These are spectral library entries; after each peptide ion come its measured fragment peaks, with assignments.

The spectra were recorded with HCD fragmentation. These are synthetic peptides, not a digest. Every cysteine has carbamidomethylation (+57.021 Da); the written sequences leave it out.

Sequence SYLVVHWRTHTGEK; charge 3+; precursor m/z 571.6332
* 110.071 <6> "immonium H"
* 120.081 <3>
* 129.102 <18> "y1-H2O"
* 130.086 <4> "y1-NH3"
* 136.076 <14> "immonium Y"
* 147.113 <8> "y1"
* 175.119 <3>
* 178.086 <4>
* 185.164 <6> "internal LV-CO"
* 201.123 <2>
* 213.160 <6> "internal LV"
* 223.107 <100> "a2"
* 226.118 <2>
* 237.135 <3> "internal VH"
* 240.134 <2>
* 244.165 <4>
* 249.160 <4> "internal YL-CO"
* 251.102 <35> "b2"
* 258.145 <3> "y2-H2O"
* 277.154 <2> "internal YL"
* 333.177 <7> "y3"
* 336.203 <3> "internal VVH"
* 364.187 <13> "b3"
* 434.223 <8> "y4"
* 463.258 <3> "b4"
* 488.272 <6> "y12+++"
* 488.599 <3>
* 503.232 <4>
* 507.758 <6> "y8++"
* 512.241 <3>
* 539.327 <3>
* 552.772 <4>
* 553.270 <4> "y5-H2O"
* 554.288 <3>
* 561.772 <3>
* 562.290 <2>
* 567.283 <6> "y9-H2O++"
* 567.776 <4> "y9-NH3++"
* 576.288 <32> "y9++"
* 602.302 <4>
* 611.313 <3>
* 616.819 <6> "y10-H2O++"
* 625.823 <40> "y10++"
* 658.845 <7>
* 666.354 <9> "y11-H2O++"
* 667.855 <7>
* 671.871 <5>
* 672.331 <2> "y6"
* 675.357 <59> "y11++"
* 710.386 <2>
* 714.381 <2>
* 716.407 <2>
* 722.894 <8> "y12-H2O++"
* 723.391 <11> "y12-NH3++"
* 731.899 <84> "y12++"
* 736.387 <9>
* 767.412 <2>
* 775.390 <2>
* 787.438 <4>
* 813.431 <3> "y13++"
* 828.425 <4> "y7"
* 866.486 <4>
* 1014.508 <10> "y8"
* 1151.561 <5> "y9"
Confidence: 0.99

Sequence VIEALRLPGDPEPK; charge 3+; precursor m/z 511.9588
* 129.102 <7> "y1-H2O"
* 147.113 <5> "y1"
* 173.128 <10>
* 185.165 <72> "a2"
* 201.123 <2>
* 213.160 <18> "b2"
* 215.139 <2> "internal IE-CO"
* 226.155 <11> "y2-H2O"
* 227.102 <4> "internal PE"
* 243.133 <3> "internal IE"
* 244.165 <100> "y2"
* 270.109 <2> "internal PGD"
* 314.170 <1> "internal IEA"
* 342.203 <2> "b3"
* 355.198 <3> "y3-H2O"
* 370.185 <1> "y7++"
* 373.208 <1> "y3"
* 434.239 <4>
* 452.256 <2>
* 453.250 <1>
* 470.261 <82> "y4"
* 496.204 <2> "internal PGDPE"
* 539.293 <2>
* 555.361 <1>
* 561.320 <2> "y10++"
* 565.343 <1>
* 566.334 <2>
* 580.325 <1>
* 583.357 <4>
* 596.838 <12> "y11++"
* 597.849 <1>
* 608.844 <8>
* 652.365 <7>
* 652.855 <3>
* 657.848 <1>
* 661.359 <46> "y12++"
* 666.356 <9>
* 682.426 <1> "b6"
* 696.442 <1>
* 717.901 <12> "y13++"
* 723.414 <17>
* 739.361 <5> "y7"
* 754.460 <1>
* 755.450 <1>
* 780.474 <3>
* 834.446 <6>
* 852.457 <92>
* 878.472 <1>
* 949.509 <4>
* 965.541 <16>
* 1050.559 <4>
* 1060.542 <2>
* 1078.552 <19>
* 1191.637 <3>
Confidence: 0.99

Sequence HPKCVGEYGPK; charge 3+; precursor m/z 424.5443
* 110.071 <35> "immonium H"
* 129.102 <10> "y1-H2O"
* 131.081 <3>
* 136.076 <2> "immonium Y"
* 138.066 <4>
* 147.112 <2> "y1"
* 159.076 <4>
* 203.121 <3>
* 226.154 <7> "y2-H2O"
* 235.118 <6> "b2"
* 244.165 <3> "y2"
* 248.128 <1>
* 262.126 <6> "b4++"
* 266.155 <3>
* 297.662 <27>
* 301.186 <4> "y3"
* 311.660 <11> "b5++"
* 326.173 <6>
* 340.172 <2> "b6++"
* 345.199 <3> "b3-H2O"
* 345.857 <1>
* 363.215 <2> "b3"
* 375.195 <2> "y7++"
* 382.237 <21>
* 386.188 <2> "internal PKC"
* 389.887 <9>
* 390.696 <3>
* 394.210 <2>
* 397.872 <4>
* 404.691 <5> "b7++"
* 405.240 <5>
* 412.537 <2>
* 417.868 <2>
* 418.197 <3>
* 418.542 <21> "precursor-H2O+++"
* 418.926 <1>
* 419.260 <13>
* 419.689 <2>
* 427.694 <1>
* 435.741 <2>
* 455.211 <3> "y8++"
* 457.259 <2>
* 464.249 <12> "y4"
* 472.225 <1>
* 486.232 <2>
* 500.739 <2>
* 514.732 <7> "b9++"
* 517.274 <14>
* 519.255 <7> "y9++"
* 521.281 <16>
* 524.324 <15>
* 552.795 <2>
* 553.290 <2>
* 558.783 <1> "y10-H2O++"
* 563.260 <4> "b10++"
* 567.784 <100> "y10++"
* 570.817 <6>
* 572.264 <5>
* 572.852 <15>
* 593.292 <6> "y5"
* 607.345 <3>
* 650.314 <34> "y6"
* 749.381 <7> "y7"
* 909.412 <6> "y8"
Confidence: 0.99

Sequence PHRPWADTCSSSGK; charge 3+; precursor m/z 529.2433
* 110.071 <36> "immonium H"
* 129.102 <85> "y1-H2O"
* 130.064 <10>
* 130.086 <30> "y1-NH3"
* 133.043 <19> "immonium C(cam)"
* 147.113 <35> "y1"
* 166.061 <17>
* 175.119 <19>
* 186.124 <20> "y2-H2O"
* 204.134 <54> "y2"
* 207.123 <13> "a2"
* 226.118 <9>
* 235.119 <38> "b2"
* 275.155 <10>
* 277.140 <34>
* 283.644 <31>
* 284.142 <21> "internal PW"
* 291.166 <43> "y3"
* 294.167 <38> "internal HR"
* 300.677 <12>
* 323.170 <11>
* 323.687 <22>
* 332.169 <55>
* 359.201 <17>
* 372.184 <12>
* 373.201 <11> "b6++"
* 378.199 <29> "y4"
* 380.695 <58>
* 382.183 <29>
* 391.221 <20> "b3"
* 401.212 <10>
* 429.219 <14>
* 430.710 <25> "b7++"
* 437.735 <9>
* 438.224 <19>
* 465.230 <37> "y5"
* 470.205 <11> "internal PWAD"
* 481.238 <12> "b8++"
* 496.892 <11> "y13+++"
* 549.304 <10>
* 550.260 <10>
* 561.255 <9> "b9++"
* 566.279 <34>
* 600.346 <100>
* 625.260 <41> "y6"
* 626.299 <17>
* 648.335 <9>
* 676.306 <47> "y12++"
* 711.381 <13>
* 717.397 <9>
* 726.305 <38> "y7"
* 727.325 <18>
* 735.830 <14> "y13-H2O++"
* 744.835 <89> "y13++"
* 763.365 <32>
* 825.464 <31>
* 826.456 <12>
* 841.330 <27> "y8"
* 856.381 <10>
* 860.412 <27> "b7"
* 912.366 <15> "y9"
* 933.439 <10>
* 943.456 <10> "b8-H2O"
* 1195.504 <21> "y11"
Confidence: 0.99

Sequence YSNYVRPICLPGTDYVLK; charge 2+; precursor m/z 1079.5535
* 129.102 <13> "y1-H2O"
* 147.112 <21> "y1"
* 147.409 <8>
* 147.424 <12>
* 178.218 <9>
* 260.196 <50> "y2"
* 316.113 <19>
* 331.769 <10>
* 359.266 <14> "y3"
* 371.156 <14> "internal PGTD"
* 428.285 <16>
* 479.176 <33>
* 522.327 <48> "y4"
* 523.324 <8>
* 580.386 <9>
* 592.261 <23>
* 633.296 <9>
* 637.357 <10> "y5"
* 755.323 <12>
* 783.372 <20> "b6"
* 798.413 <8>
* 818.893 <29> "b14++"
* 853.391 <17>
* 886.427 <20>
* 892.474 <36> "y8"
* 900.424 <53> "b15++"
* 913.429 <10>
* 935.964 <16>
* 940.952 <10> "b16-H2O++"
* 949.958 <62> "b16++"
* 954.511 <11> "y16++"
* 989.680 <8>
* 993.004 <9>
* 993.510 <17> "b8"
* 998.005 <10>
* 1005.559 <13> "y9"
* 1006.500 <41> "b17++"
* 1026.027 <9>
* 1047.028 <10>
* 1051.027 <8>
* 1060.815 <9>
* 1061.530 <11>
* 1062.513 <9>
* 1070.021 <23>
* 1070.551 <74> "precursor-H2O++"
* 1153.556 <9>
* 1266.632 <61> "b10"
* 1304.585 <8>
* 1375.732 <20> "y12"
* 1387.554 <9>
* 1401.635 <29>
* 1402.640 <100>
* 1442.674 <9>
* 1442.879 <9>
* 1479.070 <8>
* 1521.749 <10> "b13"
* 1526.557 <9>
* 1564.709 <16>
* 1565.702 <33>
* 1636.778 <41> "b14"
* 1703.143 <8>
* 1799.839 <10> "b15"
* 1874.321 <8>
* 1898.906 <36> "b16"
Confidence: 0.99

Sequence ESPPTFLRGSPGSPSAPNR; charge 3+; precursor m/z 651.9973
* 110.071 <2>
* 120.081 <3> "immonium F"
* 129.102 <5>
* 136.075 <2>
* 147.113 <2>
* 147.427 <1>
* 175.119 <1> "y1"
* 185.128 <1>
* 189.087 <2> "a2"
* 199.071 <2> "b2-H2O"
* 200.139 <1>
* 201.123 <1>
* 217.081 <2> "b2"
* 296.123 <2> "b3-H2O"
* 321.172 <7> "y6++"
* 339.079 <1>
* 355.683 <1> "y7-H2O++"
* 386.214 <2> "y3"
* 441.724 <4> "y9++"
* 457.250 <1> "y4"
* 538.756 <3>
* 547.621 <3> "y16+++"
* 549.288 <2>
* 573.969 <4>
* 579.972 <100> "y17+++"
* 591.802 <2> "y12++"
* 619.320 <2>
* 633.306 <2>
* 633.819 <1>
* 638.326 <1>
* 638.827 <2>
* 640.323 <2>
* 641.337 <9> "y6"
* 642.319 <4>
* 645.300 <2>
* 645.656 <3>
* 645.953 <4>
* 646.314 <3> "precursor-NH3+++"
* 648.341 <2> "y13++"
* 649.317 <1>
* 721.879 <5> "y14++"
* 756.871 <1>
* 764.361 <1>
* 771.351 <2>
* 772.405 <3> "y15++"
* 774.894 <1>
* 785.386 <1> "y8"
* 798.401 <1>
* 811.923 <1> "y16-H2O++"
* 813.405 <1>
* 820.929 <22> "y16++"
* 825.876 <2>
* 842.438 <1>
* 859.948 <1>
* 861.428 <1>
* 862.949 <2>
* 864.977 <2>
* 869.455 <14> "y17++"
* 870.418 <1>
* 882.439 <3> "y9"
* 884.981 <1>
* 1054.534 <4> "b10-H2O"
* 1208.605 <1> "b12-H2O"
* 1295.639 <2> "b13-H2O"
Confidence: 0.99